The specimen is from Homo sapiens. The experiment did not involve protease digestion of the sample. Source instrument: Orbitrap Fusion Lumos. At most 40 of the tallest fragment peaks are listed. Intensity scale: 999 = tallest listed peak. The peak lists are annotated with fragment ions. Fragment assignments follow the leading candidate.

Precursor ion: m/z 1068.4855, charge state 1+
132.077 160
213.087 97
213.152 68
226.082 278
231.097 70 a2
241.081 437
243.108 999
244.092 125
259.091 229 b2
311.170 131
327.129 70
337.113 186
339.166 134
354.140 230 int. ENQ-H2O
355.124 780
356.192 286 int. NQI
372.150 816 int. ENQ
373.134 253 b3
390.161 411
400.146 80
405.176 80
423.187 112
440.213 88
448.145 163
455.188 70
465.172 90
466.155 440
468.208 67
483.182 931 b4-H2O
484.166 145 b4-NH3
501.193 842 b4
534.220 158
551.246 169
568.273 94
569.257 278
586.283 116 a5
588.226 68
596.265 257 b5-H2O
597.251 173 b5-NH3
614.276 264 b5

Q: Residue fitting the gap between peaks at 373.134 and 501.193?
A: The gap amounts to 128.059; the matching residue is glutamine (Q) at residue mass 128.059.

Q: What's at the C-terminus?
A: The residue is tyrosine (Y).

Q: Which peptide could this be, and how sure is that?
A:
1) EENQIVSSY [very high]

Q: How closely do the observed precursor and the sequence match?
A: The calculated m/z is 1068.4844, so the error is +1.0 ppm.

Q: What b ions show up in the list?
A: b2, b3, b4 and b5.